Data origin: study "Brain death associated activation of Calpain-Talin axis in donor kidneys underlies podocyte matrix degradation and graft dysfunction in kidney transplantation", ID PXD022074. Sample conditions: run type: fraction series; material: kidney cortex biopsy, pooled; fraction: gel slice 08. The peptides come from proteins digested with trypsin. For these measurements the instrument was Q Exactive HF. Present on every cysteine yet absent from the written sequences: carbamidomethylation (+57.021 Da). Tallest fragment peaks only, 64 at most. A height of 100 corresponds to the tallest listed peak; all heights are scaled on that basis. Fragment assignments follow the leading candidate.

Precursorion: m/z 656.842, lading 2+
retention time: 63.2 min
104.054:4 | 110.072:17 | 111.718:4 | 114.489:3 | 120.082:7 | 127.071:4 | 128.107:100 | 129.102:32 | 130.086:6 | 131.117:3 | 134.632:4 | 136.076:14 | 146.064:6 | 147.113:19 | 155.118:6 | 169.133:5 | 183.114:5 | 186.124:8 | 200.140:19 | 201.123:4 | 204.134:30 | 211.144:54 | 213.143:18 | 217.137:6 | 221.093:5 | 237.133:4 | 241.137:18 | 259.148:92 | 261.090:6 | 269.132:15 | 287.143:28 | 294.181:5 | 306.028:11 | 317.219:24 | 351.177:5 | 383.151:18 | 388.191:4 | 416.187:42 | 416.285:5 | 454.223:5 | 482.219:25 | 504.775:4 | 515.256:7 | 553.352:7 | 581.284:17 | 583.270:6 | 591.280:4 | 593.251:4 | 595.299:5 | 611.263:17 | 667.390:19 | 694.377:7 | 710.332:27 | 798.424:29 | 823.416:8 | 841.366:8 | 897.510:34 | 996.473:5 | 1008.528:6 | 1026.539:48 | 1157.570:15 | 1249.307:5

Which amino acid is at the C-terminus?
Lysine, written K.

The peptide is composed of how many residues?
Its length is 11 residues.

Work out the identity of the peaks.
- 128.107: a(1)
- 259.148: a(2)
- 1026.539: y(9)
- 416.187: b(3)
- 897.510: y(8)
- 129.102: y(1)-H2O
- 204.134: y(2)
- 798.424: y(7)
- 287.143: b(2)
- 482.219: internal VMNH
- 317.219: y(3)
- 147.113: y(1)
- 667.390: y(6)
- 383.151: internal MNH
- 110.072: immonium H
- 1157.570: y(10)
- 269.132: b(2)-H2O
- 186.124: y(2)-H2O
- 515.256: b(4)
- 553.352: y(5)
- 1008.528: y(9)-H2O
- 261.090: internal ME
- 130.086: y(1)-NH3
- 416.285: y(4)
- 351.177: internal NHV
- 996.473: b(8)
- 237.133: internal HV
- 504.775: y(9)-H2O^2+
- 104.054: immonium M
- 388.191: a(3)

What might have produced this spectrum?
[+42.0106]-LMEVMNHVLGK (85%)

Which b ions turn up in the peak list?
b2, b3, b4 and b8.

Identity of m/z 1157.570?
The ion observed at m/z 1157.570 is y(10). It represents the last 10 residues (MEVMNHVLGK), charge 1+.